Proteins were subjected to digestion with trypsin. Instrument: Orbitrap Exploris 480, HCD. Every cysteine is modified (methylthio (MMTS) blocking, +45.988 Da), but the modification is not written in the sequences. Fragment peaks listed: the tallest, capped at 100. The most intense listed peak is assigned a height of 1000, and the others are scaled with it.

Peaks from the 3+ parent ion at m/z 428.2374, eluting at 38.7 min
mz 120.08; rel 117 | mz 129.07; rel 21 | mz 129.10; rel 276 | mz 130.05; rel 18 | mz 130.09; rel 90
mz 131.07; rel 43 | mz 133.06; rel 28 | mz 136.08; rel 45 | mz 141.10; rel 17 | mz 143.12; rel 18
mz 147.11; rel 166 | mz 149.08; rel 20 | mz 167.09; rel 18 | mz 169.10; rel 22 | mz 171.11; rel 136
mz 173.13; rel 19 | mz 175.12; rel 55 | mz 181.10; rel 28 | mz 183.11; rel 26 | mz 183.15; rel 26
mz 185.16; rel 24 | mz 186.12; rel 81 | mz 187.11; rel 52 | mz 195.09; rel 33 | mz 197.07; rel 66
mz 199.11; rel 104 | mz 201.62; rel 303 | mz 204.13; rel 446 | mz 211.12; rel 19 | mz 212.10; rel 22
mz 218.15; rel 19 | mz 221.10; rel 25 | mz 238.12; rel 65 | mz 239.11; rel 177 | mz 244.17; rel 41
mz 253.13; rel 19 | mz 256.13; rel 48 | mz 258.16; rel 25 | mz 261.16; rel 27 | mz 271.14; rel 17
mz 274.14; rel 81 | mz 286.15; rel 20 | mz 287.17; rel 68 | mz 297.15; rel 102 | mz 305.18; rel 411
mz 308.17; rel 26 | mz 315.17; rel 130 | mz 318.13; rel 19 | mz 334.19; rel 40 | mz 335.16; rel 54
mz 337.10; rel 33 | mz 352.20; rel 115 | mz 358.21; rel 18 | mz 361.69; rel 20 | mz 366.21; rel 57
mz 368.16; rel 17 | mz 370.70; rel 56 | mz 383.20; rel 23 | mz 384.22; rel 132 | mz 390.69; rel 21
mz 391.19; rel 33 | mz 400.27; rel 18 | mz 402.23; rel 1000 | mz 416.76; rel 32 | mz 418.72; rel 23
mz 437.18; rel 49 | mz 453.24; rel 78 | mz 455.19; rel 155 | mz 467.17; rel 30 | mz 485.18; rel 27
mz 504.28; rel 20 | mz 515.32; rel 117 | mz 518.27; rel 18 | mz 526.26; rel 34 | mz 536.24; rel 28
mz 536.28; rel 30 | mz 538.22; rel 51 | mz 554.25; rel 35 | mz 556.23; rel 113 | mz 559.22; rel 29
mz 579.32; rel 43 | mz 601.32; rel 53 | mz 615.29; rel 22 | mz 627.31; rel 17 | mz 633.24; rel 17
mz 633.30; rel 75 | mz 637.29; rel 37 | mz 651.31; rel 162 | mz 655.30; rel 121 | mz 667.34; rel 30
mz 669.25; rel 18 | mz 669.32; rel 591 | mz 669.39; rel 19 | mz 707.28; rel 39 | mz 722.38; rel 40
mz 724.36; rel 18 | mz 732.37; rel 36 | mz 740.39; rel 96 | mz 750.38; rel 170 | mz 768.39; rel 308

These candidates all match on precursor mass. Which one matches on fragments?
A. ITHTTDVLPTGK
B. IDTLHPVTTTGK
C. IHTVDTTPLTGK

Selected: A, ITHTTDVLPTGK. Ion types: b and y; matched: 12 for A, 4 for B and 8 for C.

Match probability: 99%
Ion assignments: y(1)-H2O at 129.10; y(1)-NH3 at 130.09; y(1) at 147.11; int. PT-CO at 171.11; int. PT-H2O at 181.10; y(2)-H2O at 186.12; y(2)-NH3 at 187.11; int. PT at 199.11; y(4) 2+ at 201.62; y(2) at 204.13; int. TH-CO at 211.12; int. TH-H2O at 221.10; int. PTG-H2O at 238.12; int. TH at 239.11; int. PTG at 256.13; y(5) 2+ at 258.16; y(3)-H2O at 287.17; y(3) at 305.18; int. TTD at 318.13; b(3)-H2O at 334.19; b(6) 2+ at 335.16; b(3) at 352.20; y(4)-H2O at 384.22; y(4) at 402.23; b(4) at 453.24; int. HTTD at 455.19; y(5) at 515.32; b(5)-H2O at 536.28; b(6)-H2O at 651.31; b(6) at 669.32; a(7) at 740.39; b(7)-H2O at 750.38; b(7) at 768.39